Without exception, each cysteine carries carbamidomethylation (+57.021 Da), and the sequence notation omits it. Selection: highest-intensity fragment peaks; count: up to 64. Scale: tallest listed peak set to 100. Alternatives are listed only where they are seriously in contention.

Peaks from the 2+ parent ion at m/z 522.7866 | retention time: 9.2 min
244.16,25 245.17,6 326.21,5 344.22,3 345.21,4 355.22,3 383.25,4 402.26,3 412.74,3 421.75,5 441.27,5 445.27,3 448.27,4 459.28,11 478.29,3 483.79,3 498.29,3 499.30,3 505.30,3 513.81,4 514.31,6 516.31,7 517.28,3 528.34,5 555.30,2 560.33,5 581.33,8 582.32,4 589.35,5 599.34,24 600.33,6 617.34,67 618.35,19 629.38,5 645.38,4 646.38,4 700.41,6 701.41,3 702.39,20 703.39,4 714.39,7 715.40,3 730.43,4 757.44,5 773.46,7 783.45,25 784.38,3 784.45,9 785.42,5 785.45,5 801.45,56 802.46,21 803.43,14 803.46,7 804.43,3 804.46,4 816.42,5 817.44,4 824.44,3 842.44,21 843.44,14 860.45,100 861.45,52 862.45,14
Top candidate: AIGTGKTATPQ, probability 98%
Mods: none
Molecular formula: C44H77N13O16
Theoretical neutral mass: 1043.5611 Da
Share of listed intensity explained: 52%
Cleavages seen: 8 of 10
Organism: Homo sapiens
Annotation: y2 244.16; y3 345.21; y6 645.38; y7 702.39; y8 803.43; y9 860.45; b6 528.34; b7 629.38; b8 700.41; b9 801.45; y9-18 842.44; b9-18 783.45; b8+i 701.41; y7+i 703.39; b9+i 802.46; y9+i 861.45

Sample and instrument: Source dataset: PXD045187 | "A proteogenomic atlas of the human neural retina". The biological source of the sample is Homo sapiens. Retina homogenised, reduced/alkylated, in-solution digestion with trypsin, chymotrypsin or LysC+AspN; Evosep One C18 (30 samples/day), timsTOF Pro 2, positive mode dda-PASEF. Sample details: material: neural retina; clinical group: healthy (no visual impairment). Proteins were subjected to digestion with chymotrypsin. Instrument used: timsTOF Pro 2. MS2 resolution: low (0.5 m/z tolerance).